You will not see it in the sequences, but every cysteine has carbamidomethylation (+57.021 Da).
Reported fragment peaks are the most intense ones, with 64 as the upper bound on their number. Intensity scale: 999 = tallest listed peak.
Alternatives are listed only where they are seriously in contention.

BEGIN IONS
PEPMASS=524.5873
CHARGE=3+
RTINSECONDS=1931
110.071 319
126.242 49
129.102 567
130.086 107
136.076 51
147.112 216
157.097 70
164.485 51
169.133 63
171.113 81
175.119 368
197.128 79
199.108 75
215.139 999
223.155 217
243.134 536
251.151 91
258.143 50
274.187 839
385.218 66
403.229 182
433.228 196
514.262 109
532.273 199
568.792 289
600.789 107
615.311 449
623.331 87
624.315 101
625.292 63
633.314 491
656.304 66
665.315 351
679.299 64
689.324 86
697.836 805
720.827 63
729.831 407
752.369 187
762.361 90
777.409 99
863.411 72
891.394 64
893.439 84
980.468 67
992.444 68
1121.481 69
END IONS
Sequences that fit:
1. LEEVREHM(+15.99)EEVR | secure
Modifications: oxidation on M8; Precursor mass error: -0.6 ppm; Bond coverage: 8 of 11; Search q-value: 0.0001; Order not fixed by the main ion series: V4-H7
Assigned peaks:
m/z 215.139: a2
m/z 274.187: y2
m/z 697.836: y11-64(2+)
m/z 243.134: b2
m/z 633.314: y10-64(2+)
m/z 615.311: y5-64
m/z 729.831: y11(2+)
m/z 175.119: y1
m/z 665.315: y10(2+)
m/z 110.071: imm(H)
m/z 568.792: y9-64(2+)
m/z 532.273: y4
m/z 752.369: y6-64
m/z 403.229: y3
m/z 514.262: y4-18
m/z 600.789: y9(2+)
m/z 893.439: b7
m/z 385.218: y3-18
m/z 656.304: y10-18(2+)
m/z 679.299: y5
m/z 720.827: y11-18(2+)

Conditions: Digest: trypsin. These spectra were measured on Q Exactive Plus.